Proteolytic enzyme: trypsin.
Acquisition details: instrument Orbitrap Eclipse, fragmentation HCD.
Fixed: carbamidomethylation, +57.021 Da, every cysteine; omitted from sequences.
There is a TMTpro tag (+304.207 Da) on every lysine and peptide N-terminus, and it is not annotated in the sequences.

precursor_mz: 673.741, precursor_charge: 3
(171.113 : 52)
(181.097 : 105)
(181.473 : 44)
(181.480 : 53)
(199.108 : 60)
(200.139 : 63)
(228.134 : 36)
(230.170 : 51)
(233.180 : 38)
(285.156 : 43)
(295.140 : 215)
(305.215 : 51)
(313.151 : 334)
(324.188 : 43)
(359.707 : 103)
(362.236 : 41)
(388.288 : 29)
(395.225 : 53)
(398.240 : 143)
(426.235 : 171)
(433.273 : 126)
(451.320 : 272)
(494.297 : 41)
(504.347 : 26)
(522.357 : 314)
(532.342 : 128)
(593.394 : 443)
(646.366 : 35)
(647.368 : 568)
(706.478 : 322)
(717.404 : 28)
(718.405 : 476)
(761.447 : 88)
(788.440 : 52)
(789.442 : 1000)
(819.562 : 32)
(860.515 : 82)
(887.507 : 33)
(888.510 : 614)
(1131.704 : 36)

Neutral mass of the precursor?
2018.201 Da [(m/z − 1.00728) × 3].

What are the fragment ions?
y1 +K 451.32 | y2 +A 522.36 | y3 +A 593.39 | y4 +I 706.48 | y5 +I 819.56 | y8 +PTN 1131.70 | b1 +G 362.24 | b2 +A 433.27 | b3 +V 532.34 | b4 +D 647.37 | b5 +A 718.41 | b6 +A 789.44 | b7 +V 888.51 | a3 504.35 | a6 761.45 | a7 860.52 | int AV 171.11 | int PT-18 181.10 | int PT 199.11 | int NI-28 200.14 | int NI 228.13 | int PTN-18 295.14 | int PTN 313.15 | int PTNI 426.24 | whole tag 305.22

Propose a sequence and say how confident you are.
GAVDAAVPTNIIAAK [0.99]

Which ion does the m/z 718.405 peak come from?
The peak at m/z 718.405 is assigned to b5, which represents the first 5 residues (GAVDA), charge 1+.